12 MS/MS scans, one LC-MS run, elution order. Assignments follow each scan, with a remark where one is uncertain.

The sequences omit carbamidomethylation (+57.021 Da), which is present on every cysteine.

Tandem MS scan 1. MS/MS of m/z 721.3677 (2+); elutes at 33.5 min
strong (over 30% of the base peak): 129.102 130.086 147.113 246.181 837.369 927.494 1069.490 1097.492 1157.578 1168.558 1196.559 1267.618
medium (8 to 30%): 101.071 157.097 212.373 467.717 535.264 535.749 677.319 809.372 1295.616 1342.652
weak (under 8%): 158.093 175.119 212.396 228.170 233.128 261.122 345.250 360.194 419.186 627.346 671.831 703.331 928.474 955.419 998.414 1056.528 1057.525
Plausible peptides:
1) VGQTETQAPYVVK plus a sodium ion in place of a proton (+21.982 Da), site not determined, probable, 90%
Source protein: Methanol dehydrogenase (Cytochrome) large subunit apoprotein (SAMN04488557_2193, A0A1I7NHC5) | Neutral mass: 1440.721 Da
Assignments: y1 = 147.113, y2 = 246.181, y3 = 345.250, y9 = 1056.528, y10 = 1157.578, y12 = 1342.652, y12++ = 671.831, b2 = 157.097, b8 = 837.369, b10 = 1097.492, b11 = 1196.559, b12 = 1295.616, y1-NH3 = 130.086, y2-H2O = 228.170, y11-H2O = 1267.618, a2 = 129.102, a8 = 809.372, a10 = 1069.490, a11 = 1168.558, internal PY-CO = 233.128, internal PY = 261.122, internal PYV = 360.194, imm Q = 101.071, y9 isotope = 1057.525

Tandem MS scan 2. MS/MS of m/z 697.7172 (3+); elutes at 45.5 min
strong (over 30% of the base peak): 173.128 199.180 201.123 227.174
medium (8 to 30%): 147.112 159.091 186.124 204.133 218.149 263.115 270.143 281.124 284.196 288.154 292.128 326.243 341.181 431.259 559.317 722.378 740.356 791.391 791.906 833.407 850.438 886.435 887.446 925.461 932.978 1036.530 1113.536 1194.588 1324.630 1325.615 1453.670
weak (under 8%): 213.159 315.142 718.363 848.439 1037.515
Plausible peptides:
1) ILVALKEAEAQGKGAASLDGK, carrying a sodium ion in place of a proton (+21.982 Da) at an undetermined site, possible, 40%
2) anything else, possible, 60%
Neutral mass: 2090.130 Da
Assignments: y1 = 147.112, y2 = 204.133, y8 = 740.356, y10 = 925.461, y14 = 1324.630, y15 = 1453.670, y16++ = 791.391, y19++ = 932.978, b2 = 227.174, b3 = 326.243, y2-H2O = 186.124, y9-H2O = 850.438, a2 = 199.180, internal LVA = 284.196

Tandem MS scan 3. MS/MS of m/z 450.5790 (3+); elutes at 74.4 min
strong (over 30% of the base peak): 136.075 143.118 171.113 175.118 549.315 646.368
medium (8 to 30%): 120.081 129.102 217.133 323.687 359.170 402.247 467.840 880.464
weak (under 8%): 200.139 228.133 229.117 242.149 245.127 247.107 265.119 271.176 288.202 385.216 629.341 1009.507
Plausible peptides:
1) GLAVEYAPFNVR[Methyl], possible, 40%
2) anything else, possible, 60%
Neutral mass: 1348.715 Da
Assignments: y2 = 288.202, y3 = 402.247, y4 = 549.315, y5 = 646.368, y5++ = 323.687, y7 = 880.464, y8 = 1009.507, b2 = 171.113, b3 = 242.149, y2-NH3 = 271.176, y3-NH3 = 385.216, y5-NH3 = 629.341, a2 = 143.118, internal PF-CO = 217.133, internal VE = 229.117, internal PF = 245.127, internal PFN = 359.170, imm F = 120.081, imm Y = 136.075

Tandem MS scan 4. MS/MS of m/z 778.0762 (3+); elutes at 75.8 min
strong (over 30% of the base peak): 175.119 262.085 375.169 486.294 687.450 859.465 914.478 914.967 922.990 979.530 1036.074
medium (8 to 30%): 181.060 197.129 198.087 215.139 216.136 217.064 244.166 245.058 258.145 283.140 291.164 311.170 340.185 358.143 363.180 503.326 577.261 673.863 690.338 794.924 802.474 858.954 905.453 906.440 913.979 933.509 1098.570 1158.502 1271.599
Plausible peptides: no peptide assigned
Neutral mass: 2331.207 Da

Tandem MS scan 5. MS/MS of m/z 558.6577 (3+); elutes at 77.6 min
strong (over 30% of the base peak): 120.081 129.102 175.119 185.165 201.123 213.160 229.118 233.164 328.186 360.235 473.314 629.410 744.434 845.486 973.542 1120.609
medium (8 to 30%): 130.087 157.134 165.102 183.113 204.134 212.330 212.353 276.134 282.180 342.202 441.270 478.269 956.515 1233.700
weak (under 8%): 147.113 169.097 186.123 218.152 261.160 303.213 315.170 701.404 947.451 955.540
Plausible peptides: not identified
Neutral mass: 1672.951 Da

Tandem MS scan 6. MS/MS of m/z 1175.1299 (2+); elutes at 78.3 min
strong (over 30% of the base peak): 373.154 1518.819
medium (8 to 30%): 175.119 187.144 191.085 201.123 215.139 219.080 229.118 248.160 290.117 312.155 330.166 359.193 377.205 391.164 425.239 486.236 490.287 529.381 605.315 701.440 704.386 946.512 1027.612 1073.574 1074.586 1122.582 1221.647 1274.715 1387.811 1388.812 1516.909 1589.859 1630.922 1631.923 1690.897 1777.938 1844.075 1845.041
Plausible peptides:
1) DLTLQSTAPSLVYEEGDLIKR via the M+1 peak, confident, 99%
Theoretical neutral mass: 2347.2271 Da | Source protein: Ribonuclease E (rne, N0B2L6) | Neutral mass: 2348.245 Da (M+1 peak)
Assignments: y1 = 175.119, y4 = 529.381, y6 = 701.440, y9 = 1122.582, y10 = 1221.647, y13 = 1518.819, y14 = 1589.859, y15 = 1690.897, y16 = 1777.938, b2 = 229.118, b3 = 330.166, b3-H2O = 312.155, b4-H2O = 425.239, a2 = 201.123, internal LT-CO = 187.144, internal LT = 215.139

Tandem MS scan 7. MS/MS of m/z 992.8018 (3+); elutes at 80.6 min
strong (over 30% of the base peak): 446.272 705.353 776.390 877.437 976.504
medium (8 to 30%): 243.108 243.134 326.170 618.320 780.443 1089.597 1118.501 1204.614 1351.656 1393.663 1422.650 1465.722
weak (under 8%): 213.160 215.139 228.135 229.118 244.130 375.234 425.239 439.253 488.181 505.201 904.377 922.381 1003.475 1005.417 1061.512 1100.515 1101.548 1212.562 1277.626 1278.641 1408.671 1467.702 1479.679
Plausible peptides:
1) TAATSDEM[Oxidation]VTLMNQGGFDLVTASGDASLR via the M+2 peak, probable, 90%
Theoretical neutral mass: 2973.3696 Da | Source protein: Putative spermidine/putrescine transport system substrate-binding protein (SAMN04488557_2572, A0A1I7NL44) | Neutral mass: 2975.384 Da (M+2 peak)
Assignments: y3 = 375.234, y4 = 446.272, y6 = 618.320, y7 = 705.353, y8 = 776.390, y9 = 877.437, y10 = 976.504, y11 = 1089.597, y12 = 1204.614, y15 = 1465.722, b3 = 244.130, b9 = 922.381, b9-H2O = 904.377, b10-H2O = 1005.417, b11-H2O = 1118.501, internal LV = 213.160, internal TL = 215.139, internal DL = 229.118, internal NQ = 243.108

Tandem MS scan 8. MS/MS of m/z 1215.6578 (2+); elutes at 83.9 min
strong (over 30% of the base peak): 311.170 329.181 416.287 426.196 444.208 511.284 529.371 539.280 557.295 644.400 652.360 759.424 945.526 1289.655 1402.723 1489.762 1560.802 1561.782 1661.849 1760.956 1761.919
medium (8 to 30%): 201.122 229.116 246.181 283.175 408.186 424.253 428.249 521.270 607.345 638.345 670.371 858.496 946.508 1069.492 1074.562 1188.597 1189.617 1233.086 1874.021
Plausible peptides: no reliable match
Neutral mass: 2429.301 Da

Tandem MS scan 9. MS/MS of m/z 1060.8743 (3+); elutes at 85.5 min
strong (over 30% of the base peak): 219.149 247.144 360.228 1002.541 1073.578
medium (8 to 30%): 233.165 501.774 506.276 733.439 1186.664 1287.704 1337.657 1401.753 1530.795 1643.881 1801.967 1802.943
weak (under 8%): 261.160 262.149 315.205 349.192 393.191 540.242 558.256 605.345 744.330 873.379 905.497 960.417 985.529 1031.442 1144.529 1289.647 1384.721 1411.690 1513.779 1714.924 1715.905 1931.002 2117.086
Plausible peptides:
1) VFIFPSSGTGAWESAIENTLAVGD[Dehydrated]KVLM[Oxidation]SR, likely, 70%
2) VFIFPSSGTGAWESAIENTLAVGDKVLM[Oxidation]S[Dehydrated]R, unlikely, 10%
3) anything else, unlikely, 20%
Same sequence; the site is what is uncertain.
Neutral mass: 3179.601 Da
Assignments (first sequence): y2 = 262.149, y9 = 1002.541, y9++ = 501.774, y10 = 1073.578, y11 = 1186.664, y12 = 1287.704, y13 = 1401.753, y14 = 1530.795, y15 = 1643.881, y16 = 1714.924, y17 = 1801.967, y18 = 1931.002, y19 = 2117.086, y26++ = 1337.657, b2 = 247.144, b3 = 360.228, y13-NH3 = 1384.721, y14-NH3 = 1513.779, a2 = 219.149, internal FI-CO = 233.165, internal FI = 261.160

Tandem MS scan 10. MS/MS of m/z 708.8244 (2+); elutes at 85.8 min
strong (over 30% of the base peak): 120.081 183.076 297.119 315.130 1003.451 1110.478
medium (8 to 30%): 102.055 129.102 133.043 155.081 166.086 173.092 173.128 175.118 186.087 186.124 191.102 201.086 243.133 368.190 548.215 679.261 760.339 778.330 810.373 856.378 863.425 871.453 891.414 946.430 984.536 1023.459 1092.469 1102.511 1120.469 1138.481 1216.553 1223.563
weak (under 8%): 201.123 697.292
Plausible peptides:
1) EANVGGEVICSIF plus a sodium ion in place of a proton (+21.982 Da), site not determined, probable, 90%
Source protein: Small ribosomal subunit protein uS8 (rpsH, N0BDH1) | Neutral mass: 1415.634 Da
Assignments: y1 = 166.086, y8 = 946.430, y9 = 1003.451, y10 = 1102.511, y11 = 1216.553, b2 = 201.086, b3 = 315.130, b7 = 679.261, b8 = 778.330, b9 = 891.414, b11 = 1138.481, b2-H2O = 183.076, b3-H2O = 297.119, b11-H2O = 1120.469, a1 = 102.055, a2 = 173.092, a9 = 863.425, a11 = 1110.478, internal SI-CO = 173.128, internal AN = 186.087, internal SI = 201.123, imm F = 120.081, imm C(cam) = 133.043

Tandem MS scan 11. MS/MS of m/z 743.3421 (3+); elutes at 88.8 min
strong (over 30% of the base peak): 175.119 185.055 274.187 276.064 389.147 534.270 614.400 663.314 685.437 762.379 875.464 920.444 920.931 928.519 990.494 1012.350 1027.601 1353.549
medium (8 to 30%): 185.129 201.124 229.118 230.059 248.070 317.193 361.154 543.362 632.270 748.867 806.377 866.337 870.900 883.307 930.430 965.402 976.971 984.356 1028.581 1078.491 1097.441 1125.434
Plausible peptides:
1) CDIVEDEELLDLVEMEVR and a sodium ion in place of a proton (+21.982 Da), position not fixed by the fragments, probable, 90%
Source protein: Elongation factor Tu (tuf, A0A1I7ND00) | Neutral mass: 2227.004 Da
Assignments: y1 = 175.119, y2 = 274.187, y4 = 534.270, y5 = 663.314, y6 = 762.379, y7 = 875.464, y8 = 990.494, y12++ = 748.867, y13++ = 806.377, y14++ = 870.900, y15++ = 920.444, y16++ = 976.971, b2 = 276.064, b3 = 389.147, b7 = 883.307, b8 = 1012.350, b9 = 1125.434, b11 = 1353.549, a2 = 248.070, a3 = 361.154, a8 = 984.356, a9 = 1097.441, internal DI-CO = 201.124, internal DI = 229.118

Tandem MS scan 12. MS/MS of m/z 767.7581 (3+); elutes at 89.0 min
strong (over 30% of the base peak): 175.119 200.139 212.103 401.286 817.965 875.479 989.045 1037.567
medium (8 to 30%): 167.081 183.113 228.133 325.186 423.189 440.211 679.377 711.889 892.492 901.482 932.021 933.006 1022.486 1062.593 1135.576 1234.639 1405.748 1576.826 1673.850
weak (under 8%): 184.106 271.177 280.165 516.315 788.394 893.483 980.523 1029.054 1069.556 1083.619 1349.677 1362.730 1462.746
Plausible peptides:
1) NIPNIDVLPIQGINVYDILR plus a sodium ion in place of a proton (+21.982 Da), site not determined, probable, 90%
Source protein: Large ribosomal subunit protein uL4 (rplD, A0A1I7NCW4) | Neutral mass: 2300.252 Da
Assignments: y1 = 175.119, y3 = 401.286, y4 = 516.315, y5 = 679.377, y7 = 892.492, y9 = 1062.593, y15++ = 875.479, y16++ = 932.021, y17++ = 989.045, y18++ = 1037.567, b2 = 228.133, b3 = 325.186, b7 = 788.394, b8 = 901.482, y2-NH3 = 271.177, y18-NH3++ = 1029.054, b9-H2O = 980.523, a2 = 200.139, internal PN-CO = 184.106, internal PN = 212.103

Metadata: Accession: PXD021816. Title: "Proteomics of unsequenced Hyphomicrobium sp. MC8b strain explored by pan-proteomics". The material is from Hyphomicrobium sp. MC8b. Sample details: strain: MC8b; material: cells; medium: mineral minimal medium; time: exponential phase; genome: PRJEB40967. Proteolytic enzyme: trypsin. Instrument = Q Exactive HF.